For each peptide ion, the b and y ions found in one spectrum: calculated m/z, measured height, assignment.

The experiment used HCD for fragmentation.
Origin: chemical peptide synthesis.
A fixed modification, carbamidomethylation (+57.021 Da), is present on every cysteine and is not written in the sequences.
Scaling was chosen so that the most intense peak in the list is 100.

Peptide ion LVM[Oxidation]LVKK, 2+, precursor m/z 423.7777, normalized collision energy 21
147.113|22 (y1)
213.160|45 (b2)
275.208|11 (y2)
317.701|18 (y5++)
350.725|1 (b6++)
360.195|21 (b3)
367.236|29 (y6++)
374.276|6 (y3)
473.279|14 (b4)
487.360|20 (y4)
572.348|15 (b5)
634.396|100 (y5)
700.443|1 (b6)
733.464|17 (y6)

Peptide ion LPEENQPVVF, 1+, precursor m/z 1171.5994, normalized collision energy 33
211.144|12 (b2)
265.155|15 (y2)
340.187|13 (b3)
461.276|30 (y4)
469.229|19 (b4)
583.272|44 (b5)
589.334|3 (y5)
711.331|100 (b6)
808.384|10 (b7)
907.452|24 (b8)
1006.520|13 (b9)
1058.515|3 (y9)

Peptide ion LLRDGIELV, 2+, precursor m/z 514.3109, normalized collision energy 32
118.086|15 (y1)
227.175|1 (b2)
231.170|15 (y2)
278.166|1 (b5++)
334.708|1 (b6++)
383.277|2 (b3)
399.229|4 (b7++)
455.771|1 (b8++)
498.303|1 (b4)
555.325|4 (b5)
668.409|17 (b6)
797.452|100 (b7)
801.446|4 (y7)
910.536|22 (b8)
914.531|2 (y8)

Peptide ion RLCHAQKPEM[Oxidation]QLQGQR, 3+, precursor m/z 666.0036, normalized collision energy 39
175.119|66 (y1)
270.192|14 (b2)
284.145|100 (b4++)
319.663|31 (b5++)
360.199|51 (y3)
383.693|24 (b6++)
430.223|45 (b3)
488.258|50 (y4)
567.282|93 (b4)
601.342|51 (y5)
638.319|89 (b5)
729.400|32 (y6)
766.378|88 (b6)
894.473|68 (b7)

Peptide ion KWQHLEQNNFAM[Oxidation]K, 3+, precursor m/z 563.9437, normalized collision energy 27
147.113|28 (y1)
290.653|20 (b4++)
294.148|25 (y2)
315.182|4 (b2)
347.195|35 (b5++)
365.185|28 (y3)
411.716|75 (b6++)
434.703|8 (y7++)
443.240|14 (b3)
475.746|43 (b7++)
499.224|3 (y8++)
512.254|27 (y4)
532.767|29 (b8++)
555.766|20 (y9++)
580.299|86 (b4)
589.789|47 (b9++)
624.296|46 (y10++)
626.297|34 (y5)
663.323|31 (b10++)
688.325|14 (y11++)
693.383|18 (b5)
698.841|35 (b11++)
740.340|56 (y6)
772.359|22 (b12++)
781.364|100 (y12++)
822.426|23 (b6)
868.398|45 (y7)
950.484|3 (b7)
997.441|40 (y8)
1110.525|10 (y9)
1247.584|3 (y10)